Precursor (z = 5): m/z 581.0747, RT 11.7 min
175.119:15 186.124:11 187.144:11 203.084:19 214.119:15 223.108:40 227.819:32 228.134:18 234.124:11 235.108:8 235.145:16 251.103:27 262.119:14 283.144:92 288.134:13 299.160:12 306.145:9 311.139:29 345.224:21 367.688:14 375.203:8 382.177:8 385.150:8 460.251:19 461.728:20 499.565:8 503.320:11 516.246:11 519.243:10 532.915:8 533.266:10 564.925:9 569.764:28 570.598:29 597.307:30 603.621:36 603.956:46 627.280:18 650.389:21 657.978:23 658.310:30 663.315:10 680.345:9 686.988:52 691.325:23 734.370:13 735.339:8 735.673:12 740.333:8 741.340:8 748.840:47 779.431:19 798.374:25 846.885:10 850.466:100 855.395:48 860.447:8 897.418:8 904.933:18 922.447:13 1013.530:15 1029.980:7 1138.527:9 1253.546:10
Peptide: LNFSAFYSYVNVDKDTDSTHHDAVR - firm
PTMs: none
Elemental formula: C128H185N35O43
Theoretical neutral mass: 2900.3365 Da
Precursor mass error: +0.2 ppm
Matched intensity: 76%
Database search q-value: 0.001
Measured neutral mass: 2900.337 Da
Stretches of unproven order: L1-N2, S4-A5, S18-T19, A23-V24
Matched peaks: y1 (175.12), y3 (345.22), y4 (460.25), y5 (597.31), y5(2+) (299.16), y6 (734.37), y6(2+) (367.69), y8 (922.45), y8(2+) (461.73), y9(2+) (519.24), y10 (1138.53), y10(2+) (569.76), y11 (1253.55), y11(2+) (627.28), y12(2+) (691.33), y13(2+) (748.84), y13(3+) (499.57), y14(2+) (798.37), y15(2+) (855.40), y15(3+) (570.60), y16(2+) (904.93), y16(3+) (603.62), y17(3+) (657.98), y18(2+) (1029.98), y18(3+) (686.99), y19(3+) (741.34), b2 (228.13), b3 (375.20), b5 (533.27), b6 (680.35), y13-17(2+) (740.33), y15-17(2+) (846.89), b5-17 (516.25), b6-17 (663.32), internal-VN-28 (186.12), internal-VN (214.12), internal-YS-28 (223.11), internal-NF-28 (234.12), internal-FS (235.11), internal-YS (251.10), internal-NF (262.12), internal-FY-28 (283.14), internal-FSA-18 (288.13), internal-FSA (306.15), internal-FY (311.14), internal-AFY (382.18), y16(3+) iso1 (603.96), y17(3+) iso1 (658.31)

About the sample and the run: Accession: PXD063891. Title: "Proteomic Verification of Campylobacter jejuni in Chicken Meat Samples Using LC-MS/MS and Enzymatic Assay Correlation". The sample was prepared from Campylobacter jejuni. Sample details: material: bacterial colonies isolated from retail chicken meat; medium: selective agar, microaerobic, 37 °C; extract: whole-cell lysate, in-gel trypsin digest. Digestion enzyme: trypsin. MS instrument: Orbitrap Exploris 240.